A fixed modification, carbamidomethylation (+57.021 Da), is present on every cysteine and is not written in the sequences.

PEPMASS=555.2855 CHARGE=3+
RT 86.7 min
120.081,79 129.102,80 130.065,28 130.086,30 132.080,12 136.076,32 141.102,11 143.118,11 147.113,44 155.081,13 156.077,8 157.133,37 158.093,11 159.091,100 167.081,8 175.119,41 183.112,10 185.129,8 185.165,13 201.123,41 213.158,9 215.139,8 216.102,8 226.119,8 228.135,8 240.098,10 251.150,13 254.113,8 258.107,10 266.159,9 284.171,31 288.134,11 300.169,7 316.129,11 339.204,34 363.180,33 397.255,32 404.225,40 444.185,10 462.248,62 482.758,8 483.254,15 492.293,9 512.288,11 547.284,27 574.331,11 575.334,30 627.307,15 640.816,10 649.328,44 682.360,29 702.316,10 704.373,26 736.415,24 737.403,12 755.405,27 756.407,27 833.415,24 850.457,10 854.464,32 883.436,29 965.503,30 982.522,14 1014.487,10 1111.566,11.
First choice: [Gln->pyro-Glu]-QAALWEQVKDDLHK
P(correct): 0.99
Could also be: none
PTMs: cyclisation to pyroglutamate on the N-terminus | Elemental formula: C75H114N20O23 | Calculated mass: 1662.8366 Da | Matched intensity: 42% | Bond coverage: 11 of 13 | From protein: Phosphate import ATP-binding protein PstB 2 (pstB2, Q8DU23) | Taxon: Streptococcus mutans
Peak annotations:
y1-H2O	129.102
y1-NH3	130.086
y1	147.113
a2	155.081
immonium W	159.091
a3	226.119
b3	254.113
y2-H2O	266.159
y2	284.171
y3	397.255
int(WEQ)	444.185
y8-H2O++	482.758
y8-NH3++	483.254
y4	512.288
y9-H2O++	547.284
y5	627.307
y10-NH3++	640.816
y10++	649.328
y6-H2O	737.403
y6	755.405
y7	854.464
y8-NH3	965.503
y8	982.522
y9	1111.566
Probable second peptide in the scan: LNEDGSFAEEIVMGR (3+), giving y1 175.119, b2 228.135, y3 363.180, y4 462.248, y5 575.334, y6 704.373, y7 833.415

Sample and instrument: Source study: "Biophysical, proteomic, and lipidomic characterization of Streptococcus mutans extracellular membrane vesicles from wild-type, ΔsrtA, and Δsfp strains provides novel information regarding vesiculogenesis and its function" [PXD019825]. Species sampled: Streptococcus mutans serotype C. Streptococcus mutans wild type and deletion mutants of sortase A and the 4'-phosphopantetheinyl transferase Sfp were compared. These runs are the proteomes of cytoplasmic membrane preparations from each strain. The design tests how the gene deletions change the membrane proteome. Sample conditions: material: cytoplasmic membrane; medium: Terleckyj defined medium; genotype: srtA deletion. The enzyme used for digestion was trypsin. The instrument in this experiment was Q Exactive HF.